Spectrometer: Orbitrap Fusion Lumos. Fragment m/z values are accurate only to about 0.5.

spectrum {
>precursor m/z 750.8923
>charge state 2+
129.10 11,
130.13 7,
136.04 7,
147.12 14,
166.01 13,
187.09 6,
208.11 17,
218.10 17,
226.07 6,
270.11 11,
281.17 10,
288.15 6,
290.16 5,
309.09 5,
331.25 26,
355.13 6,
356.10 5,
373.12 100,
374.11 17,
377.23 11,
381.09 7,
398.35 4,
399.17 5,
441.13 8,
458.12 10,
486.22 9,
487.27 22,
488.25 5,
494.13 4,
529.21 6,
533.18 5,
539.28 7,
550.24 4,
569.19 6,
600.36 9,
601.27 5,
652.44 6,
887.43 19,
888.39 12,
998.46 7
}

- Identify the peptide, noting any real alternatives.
  (-17.03)-QNM(+15.99)LQGTEIGVLAK
Reliability: almost certain, 99%
Alternatives: -

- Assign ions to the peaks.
  373.12,b3+
331.25,y3+
487.27,y5+
887.43,y9+
374.11,b3+ 13C
208.11,b2-H2O+
218.10,y2+
147.12,y1+
888.39,y9+ 13C
129.10,y1-H2O+
458.12,a4+
600.36,y6+
486.22,b4+
998.46,y10-NH3+
226.07,b2+
355.13,b3-H2O+
488.25,y5+ 13C
601.27,y6+ 13C